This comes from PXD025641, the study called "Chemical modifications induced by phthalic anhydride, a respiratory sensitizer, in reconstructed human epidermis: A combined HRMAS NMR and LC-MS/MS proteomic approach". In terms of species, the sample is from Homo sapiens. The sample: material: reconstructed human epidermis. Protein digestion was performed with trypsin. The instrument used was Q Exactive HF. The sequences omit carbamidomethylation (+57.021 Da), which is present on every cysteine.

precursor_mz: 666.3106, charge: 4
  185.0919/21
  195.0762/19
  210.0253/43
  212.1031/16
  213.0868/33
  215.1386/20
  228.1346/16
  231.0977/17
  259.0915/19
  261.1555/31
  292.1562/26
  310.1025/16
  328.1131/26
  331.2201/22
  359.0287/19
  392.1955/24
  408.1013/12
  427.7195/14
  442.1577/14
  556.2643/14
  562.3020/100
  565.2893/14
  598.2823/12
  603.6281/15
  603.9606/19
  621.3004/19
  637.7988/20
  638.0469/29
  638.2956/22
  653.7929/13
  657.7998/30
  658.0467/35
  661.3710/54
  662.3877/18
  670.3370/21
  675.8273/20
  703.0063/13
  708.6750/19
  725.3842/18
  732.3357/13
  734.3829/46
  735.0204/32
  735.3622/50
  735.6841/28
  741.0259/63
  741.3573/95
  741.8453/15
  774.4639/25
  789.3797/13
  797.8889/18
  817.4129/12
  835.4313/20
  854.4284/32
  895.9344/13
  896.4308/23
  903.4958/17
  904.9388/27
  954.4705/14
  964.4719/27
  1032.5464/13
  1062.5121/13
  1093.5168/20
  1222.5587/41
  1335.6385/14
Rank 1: NPDDPDTVDVIMHMLDRDHDRR (secure)
Chemical formula: C108H172N36O39S2
Matched intensity: 41%
Backbone bonds with an ion: 13 of 21
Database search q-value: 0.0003
Organism: Homo sapiens
Order taken from the database: I11-M12, H13-D16, R17-D18, H19-D20
Marked peaks: 741.3573: y18^3 13C, 741.0259: y18^3, 854.4284: y6, 638.0469: y21^4 13C, 904.9388: y14^2, 328.1131: PDD internal, 292.1562: y4^2, 896.4308: y14-NH3^2, 331.2201: y2, 638.2956: y21^4 13C2, 670.3370: y16^3, 675.8273: y10^2, 637.7988: y21^4, 195.0762: b2-NH3, 708.6750: y17^3, 603.9606: y14^3 13C, 797.8889: y12^2, 310.1025: b3-NH3, 212.1031: b2, 603.6281: y14^3, 427.7195: y6^2, 565.2893: y13^3, 954.4705: y15^2, 442.1577: b4, 789.3797: y12-NH3^2, 895.9344: y14-H2O^2, 732.3357: y11-H2O^2, 1062.5121: y17^2
Likely interfering peptide: FRSETITEEELVGLMNK [z=3] - 261.1555: y2, 392.1955: y3, 562.3020: y5, 621.3004: b5, 661.3710: y6, 734.3829: b6, 835.4313: b7, 903.4958: y8, 964.4719: b8, 1032.5464: y9, 1093.5168: b9, 1222.5587: b10, 1335.6385: b11